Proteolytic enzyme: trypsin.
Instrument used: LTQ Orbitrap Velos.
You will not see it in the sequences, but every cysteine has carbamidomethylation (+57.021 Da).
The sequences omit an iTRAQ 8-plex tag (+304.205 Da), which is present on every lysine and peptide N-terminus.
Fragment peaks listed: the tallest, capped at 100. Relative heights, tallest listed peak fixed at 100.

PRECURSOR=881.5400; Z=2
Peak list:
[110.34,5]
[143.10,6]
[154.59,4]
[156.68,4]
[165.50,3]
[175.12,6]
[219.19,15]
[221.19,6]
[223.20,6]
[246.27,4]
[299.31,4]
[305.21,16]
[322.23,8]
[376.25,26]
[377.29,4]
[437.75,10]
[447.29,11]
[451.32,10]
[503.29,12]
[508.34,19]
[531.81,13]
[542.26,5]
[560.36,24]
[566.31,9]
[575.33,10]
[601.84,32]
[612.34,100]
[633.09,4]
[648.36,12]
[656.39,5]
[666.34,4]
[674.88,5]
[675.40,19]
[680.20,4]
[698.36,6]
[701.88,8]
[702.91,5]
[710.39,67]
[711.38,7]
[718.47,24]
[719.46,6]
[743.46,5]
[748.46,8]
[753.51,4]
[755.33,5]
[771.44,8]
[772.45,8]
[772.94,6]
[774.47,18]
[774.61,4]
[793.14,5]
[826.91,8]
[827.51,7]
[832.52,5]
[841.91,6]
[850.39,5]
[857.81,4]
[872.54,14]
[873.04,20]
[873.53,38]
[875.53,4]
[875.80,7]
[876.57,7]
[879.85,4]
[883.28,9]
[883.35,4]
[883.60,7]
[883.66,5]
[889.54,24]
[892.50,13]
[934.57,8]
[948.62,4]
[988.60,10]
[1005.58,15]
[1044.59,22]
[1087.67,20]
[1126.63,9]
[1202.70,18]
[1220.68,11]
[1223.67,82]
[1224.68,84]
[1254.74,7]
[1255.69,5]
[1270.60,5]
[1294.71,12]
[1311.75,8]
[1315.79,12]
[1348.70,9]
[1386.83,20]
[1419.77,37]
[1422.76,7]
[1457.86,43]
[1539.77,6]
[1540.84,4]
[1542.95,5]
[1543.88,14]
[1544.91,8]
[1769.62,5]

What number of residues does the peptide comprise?
It contains 12 residues.

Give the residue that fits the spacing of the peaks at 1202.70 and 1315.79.
Gap of 113.09 observed, consistent with residue mass 113.08 for leucine or isoleucine (L/I).

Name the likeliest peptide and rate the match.
1. AAIDVVGNPLGK [0.99]

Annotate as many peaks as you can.
  451.32 y1
  508.34 y2
  718.47 y4
  832.52 y5
  889.54 y6
  988.60 y7
  1087.67 y8
  1202.70 y9
  1315.79 y10
  1386.83 y11
  376.25 b1
  447.29 b2
  560.36 b3
  675.40 b4
  774.47 b5
  873.53 b6
  1044.59 b8
  1254.74 b10
  1311.75 b11
  1294.71 b11-NH3
  872.54 parent-H2O 2+
  873.04 parent-NH3 2+
  305.21 intact tag